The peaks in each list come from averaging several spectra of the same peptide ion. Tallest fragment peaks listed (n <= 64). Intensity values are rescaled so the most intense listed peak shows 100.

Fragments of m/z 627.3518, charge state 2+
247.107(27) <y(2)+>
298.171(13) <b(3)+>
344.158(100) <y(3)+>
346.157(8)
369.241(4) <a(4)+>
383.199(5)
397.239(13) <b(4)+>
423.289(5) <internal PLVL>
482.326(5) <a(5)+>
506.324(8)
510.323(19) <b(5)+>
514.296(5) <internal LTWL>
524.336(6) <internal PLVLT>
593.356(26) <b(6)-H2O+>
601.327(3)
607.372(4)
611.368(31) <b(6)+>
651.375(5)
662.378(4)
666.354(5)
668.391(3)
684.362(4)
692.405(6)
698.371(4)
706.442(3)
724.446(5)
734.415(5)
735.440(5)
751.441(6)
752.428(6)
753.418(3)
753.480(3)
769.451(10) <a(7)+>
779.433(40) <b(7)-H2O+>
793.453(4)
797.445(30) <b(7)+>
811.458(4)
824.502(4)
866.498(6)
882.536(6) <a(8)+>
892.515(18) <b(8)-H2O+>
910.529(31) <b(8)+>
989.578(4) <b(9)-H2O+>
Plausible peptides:
#1 SPLVLTWLPPM | very high
PTMs: none | Chemical formula: C61H96N12O14S | Share of listed intensity explained: 78% | Bond coverage: 7 of 10 | Order not fixed by the main ion series: S1-L3, P10-M11

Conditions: The sample material stems from Zea mays. Fragmentation | CID.